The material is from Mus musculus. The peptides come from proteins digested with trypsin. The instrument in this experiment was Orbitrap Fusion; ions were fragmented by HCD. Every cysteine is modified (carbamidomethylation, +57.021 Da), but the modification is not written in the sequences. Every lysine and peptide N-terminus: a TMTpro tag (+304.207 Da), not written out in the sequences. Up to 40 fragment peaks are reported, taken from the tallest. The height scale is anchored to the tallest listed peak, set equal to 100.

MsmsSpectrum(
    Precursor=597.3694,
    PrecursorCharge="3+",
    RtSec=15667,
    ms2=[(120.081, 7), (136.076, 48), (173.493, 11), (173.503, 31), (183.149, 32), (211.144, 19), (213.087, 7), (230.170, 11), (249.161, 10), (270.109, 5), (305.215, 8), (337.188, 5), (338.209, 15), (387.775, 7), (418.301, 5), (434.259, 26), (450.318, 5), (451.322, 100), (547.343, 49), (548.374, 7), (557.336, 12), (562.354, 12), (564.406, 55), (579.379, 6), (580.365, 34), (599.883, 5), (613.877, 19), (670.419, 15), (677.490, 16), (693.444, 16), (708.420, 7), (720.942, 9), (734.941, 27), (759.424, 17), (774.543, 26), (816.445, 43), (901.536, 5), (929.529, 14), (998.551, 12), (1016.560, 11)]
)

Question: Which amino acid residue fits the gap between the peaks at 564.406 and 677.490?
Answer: Between the peaks lies a gap of 113.084, matching leucine or isoleucine (L/I), for which the residue mass is 113.084.

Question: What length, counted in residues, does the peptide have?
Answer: 11 residues long.

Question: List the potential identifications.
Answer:
- ELPDGLSPLLK	firm, 99%

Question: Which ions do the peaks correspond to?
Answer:
ion	m/z
y1	451.322
y2	564.406
y3	677.490
y4	774.543
y4^2+	387.775
b1	434.259
b2	547.343
b4	759.424
b5	816.445
b6	929.529
b7	1016.560
y9-NH3^2+	613.877
y10-NH3^2+	670.419
b7-H2O	998.551
a6	901.536
internal-LP-CO	183.149
internal-LP	211.144
internal-PD	213.087
internal-PDG	270.109
whole tag	305.215

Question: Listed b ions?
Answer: b1, b2, b4, b5, b6 and b7.

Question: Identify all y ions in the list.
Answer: y1, y2, y3 and y4.

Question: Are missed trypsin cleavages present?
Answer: The peptide contains none.

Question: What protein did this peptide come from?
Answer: Cdc42 effector protein 2 (Cdc42ep2, Q8JZX9), residues 95 to 105.